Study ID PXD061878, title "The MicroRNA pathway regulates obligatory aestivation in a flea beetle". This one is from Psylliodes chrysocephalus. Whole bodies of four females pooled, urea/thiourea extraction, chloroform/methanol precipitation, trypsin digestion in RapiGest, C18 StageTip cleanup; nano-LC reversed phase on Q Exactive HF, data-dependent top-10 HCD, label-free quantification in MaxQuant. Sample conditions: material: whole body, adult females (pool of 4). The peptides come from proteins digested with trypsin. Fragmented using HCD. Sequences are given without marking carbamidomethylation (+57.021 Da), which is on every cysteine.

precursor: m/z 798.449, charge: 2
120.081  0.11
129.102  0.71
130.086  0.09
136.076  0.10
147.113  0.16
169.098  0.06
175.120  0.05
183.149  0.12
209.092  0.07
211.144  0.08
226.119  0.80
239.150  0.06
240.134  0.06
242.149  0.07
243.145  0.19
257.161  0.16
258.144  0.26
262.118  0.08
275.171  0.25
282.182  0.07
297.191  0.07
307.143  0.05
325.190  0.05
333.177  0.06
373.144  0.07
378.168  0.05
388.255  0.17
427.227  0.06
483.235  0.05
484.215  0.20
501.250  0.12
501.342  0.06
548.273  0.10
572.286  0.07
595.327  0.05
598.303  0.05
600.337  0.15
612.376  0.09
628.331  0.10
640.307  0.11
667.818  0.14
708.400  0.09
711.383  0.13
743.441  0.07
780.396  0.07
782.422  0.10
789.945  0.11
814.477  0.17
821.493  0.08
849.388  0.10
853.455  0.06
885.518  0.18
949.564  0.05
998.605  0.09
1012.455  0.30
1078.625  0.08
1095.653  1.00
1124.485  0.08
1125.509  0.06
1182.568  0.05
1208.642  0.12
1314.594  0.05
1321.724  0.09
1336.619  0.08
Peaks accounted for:
147.113 y1
275.171 y2
388.255 y3
501.342 y4
743.441 y6
814.477 y7
885.518 y8
998.605 y9
1095.653 y10
612.376 y11^2
501.250 b4
598.303 b5
711.383 b6
782.422 b7
853.455 b8
427.227 b8^2
1208.642 b11
1321.724 b12
129.102 y1-H2O
130.086 y1-NH3
257.161 y2-H2O
258.144 y2-NH3
1078.625 y10-NH3
483.235 b4-H2O
484.215 b4-NH3
183.149 internal PL-CO
211.144 internal PL
242.149 internal QL
243.145 internal NK
262.118 internal FN
282.182 internal PLA
120.081 imm. F
Peptide: [Gln->pyro-Glu]-QFNKPLAANQLIQK [99%]
Molecular formula: C73H118N20O20
Intensity explained: 61%
Backbone bonds with an ion: 10 of 13
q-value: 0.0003
Source protein: glutaryl-CoA dehydrogenase (ETF) (PSYICH_LOCUS12189, A0A9P0D6V2)
Protein positions: 312-325
Protein's organism: Psylliodes chrysocephalus
Measured neutral mass: 1594.883 Da
Stretches of unproven order: Q1-N3, N9-Q10